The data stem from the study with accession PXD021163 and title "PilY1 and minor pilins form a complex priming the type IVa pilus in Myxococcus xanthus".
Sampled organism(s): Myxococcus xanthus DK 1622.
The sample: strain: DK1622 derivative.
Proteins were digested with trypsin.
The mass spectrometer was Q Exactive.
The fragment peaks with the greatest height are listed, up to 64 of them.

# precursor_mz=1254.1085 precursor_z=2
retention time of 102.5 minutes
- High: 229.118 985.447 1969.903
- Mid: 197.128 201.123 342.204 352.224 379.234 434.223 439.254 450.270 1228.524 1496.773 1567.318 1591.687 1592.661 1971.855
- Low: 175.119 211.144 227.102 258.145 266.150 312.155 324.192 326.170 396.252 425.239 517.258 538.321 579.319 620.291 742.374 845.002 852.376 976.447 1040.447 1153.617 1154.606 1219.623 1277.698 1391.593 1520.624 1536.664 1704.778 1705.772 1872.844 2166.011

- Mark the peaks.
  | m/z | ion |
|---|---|
| 197.128 | int PV |
| 201.123 | a2 |
| 211.144 | int LP |
| 229.118 | b2 |
| 258.145 | y2-H2O |
| 266.150 | int PPA |
| 324.192 | b3-H2O |
| 342.204 | b3 |
| 379.234 | int PPAI |
| 434.223 | y4 |
| 439.254 | b4 |
| 450.270 | int PPAIA |
| 538.321 | b5 |
| 579.319 | int PPAIAE |
| 620.291 | y6 |
| 852.376 | y8 |
| 976.447 | y19-H2O^2 |
| 985.447 | y19^2 |
| 1040.447 | y10 |
| 1228.524 | y12 |
| 1391.593 | y13 |
| 1520.624 | y14 |
| 1591.687 | y15 |
| 1704.778 | y16 |
| 1705.772 | y16 13C |
| 1872.844 | y18 |
| 1969.903 | y19 |
| 2166.011 | y21 |

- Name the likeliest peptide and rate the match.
  DLLPVPPAIAEYSTGMTMGESAEK
Conf.: 0.99